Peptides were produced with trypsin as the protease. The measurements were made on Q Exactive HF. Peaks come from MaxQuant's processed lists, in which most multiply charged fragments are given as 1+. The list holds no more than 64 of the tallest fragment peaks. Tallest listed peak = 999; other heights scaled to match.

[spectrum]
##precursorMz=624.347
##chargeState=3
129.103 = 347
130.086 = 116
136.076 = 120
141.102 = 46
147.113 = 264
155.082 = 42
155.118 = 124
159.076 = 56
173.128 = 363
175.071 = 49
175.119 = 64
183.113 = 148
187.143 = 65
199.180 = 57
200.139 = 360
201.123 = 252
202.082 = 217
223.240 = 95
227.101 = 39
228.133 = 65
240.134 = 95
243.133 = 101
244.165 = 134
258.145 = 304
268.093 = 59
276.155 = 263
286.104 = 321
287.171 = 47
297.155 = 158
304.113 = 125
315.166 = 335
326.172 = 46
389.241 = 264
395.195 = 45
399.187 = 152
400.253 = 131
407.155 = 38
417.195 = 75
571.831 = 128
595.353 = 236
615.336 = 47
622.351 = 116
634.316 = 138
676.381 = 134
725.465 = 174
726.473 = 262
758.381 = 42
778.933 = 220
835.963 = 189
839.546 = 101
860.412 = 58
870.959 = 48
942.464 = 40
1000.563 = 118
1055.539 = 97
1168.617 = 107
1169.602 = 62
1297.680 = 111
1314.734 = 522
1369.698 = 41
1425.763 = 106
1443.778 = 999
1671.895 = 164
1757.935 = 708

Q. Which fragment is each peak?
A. y1-H2O+ 129.103 | y1-NH3+ 130.086 | y1+ 147.113 | internal-AS 159.076 | a2+ 173.128 | internal-SS 175.071 | b2-H2O+ 183.113 | internal-NI-CO 200.139 | b2+ 201.123 | internal-SN 202.082 | internal-NI 228.133 | internal-IE 243.133 | y2-H2O+ 258.145 | y2+ 276.155 | a3+ 287.171 | b3-H2O+ 297.155 | b3+ 315.166 | y3+ 389.241 | y11++ 622.351 | y6+ 676.381 | y14++ 778.933 | y15++ 835.963 | y16-NH3++ 870.959 | y9+ 1000.563 | y12+ 1314.734 | b13+ 1369.698 | y13-H2O+ 1425.763 | y13+ 1443.778 | y16+ 1757.935

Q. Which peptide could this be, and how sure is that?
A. {"ISNIEASRPNISSLLEK": 0.99}